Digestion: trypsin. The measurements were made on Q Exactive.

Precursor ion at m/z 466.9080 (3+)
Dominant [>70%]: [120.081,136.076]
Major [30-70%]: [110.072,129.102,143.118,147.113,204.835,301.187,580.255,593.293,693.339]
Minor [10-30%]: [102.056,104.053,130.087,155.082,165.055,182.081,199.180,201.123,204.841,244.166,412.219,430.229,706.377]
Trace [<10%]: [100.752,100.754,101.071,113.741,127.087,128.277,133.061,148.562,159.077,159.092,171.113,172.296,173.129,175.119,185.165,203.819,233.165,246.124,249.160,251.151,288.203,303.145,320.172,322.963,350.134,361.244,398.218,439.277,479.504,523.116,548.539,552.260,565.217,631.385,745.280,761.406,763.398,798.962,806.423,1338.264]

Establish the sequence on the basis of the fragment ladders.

Precursor m/z 466.9080, charge 3+, neutral mass 1397.702 Da.

y series, reading in from the C-terminus, initial value water plus a proton (19.018):
y1 147.113: +128.095 = K
y2 244.166: +97.053 = P
y3 301.187: +57.021 = G
y4 430.229: +129.042 = E
y5 593.293: +163.064 = Y
y6 706.377: +113.084 = L/I
Remainder from the last y ion to MH+: 692.33 = unidentified residues

Starting from a proton (1.007), the b series reads from the N-terminus:
b2 320.172: +319.165 = tentatively R + Y, order unknown
b4 580.255: +260.083 = tentatively E + M, order unknown
b5 693.339: +113.084 = L/I
b6 806.423: +113.084 = L/I

Together the steps give <319.165><260.083>LLYEGPK, with each open stretch written as its mass. Read L as L or I.

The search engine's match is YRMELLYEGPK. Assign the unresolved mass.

YR accounts for the 319.165 gap (calc. 319.164).
ME accounts for the 260.083 gap (calc. 260.083).
Calculated mass 1397.701 Da; observed 1397.702 Da.

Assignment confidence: 99%
Fragment ions:
  147.113 y1
  244.166 y2
  301.187 y3
  430.229 y4
  593.293 y5
  706.377 y6
  320.172 b2
  580.255 b4
  693.339 b5
  806.423 b6
  129.102 y1-H2O
  130.087 y1-NH3
  412.219 y4-H2O
  303.145 b2-NH3
  552.260 a4
  127.087 int GP-CO
  155.082 int GP
  350.134 int YEG
  102.056 imm(E)
  104.053 imm(M)
  136.076 imm(Y)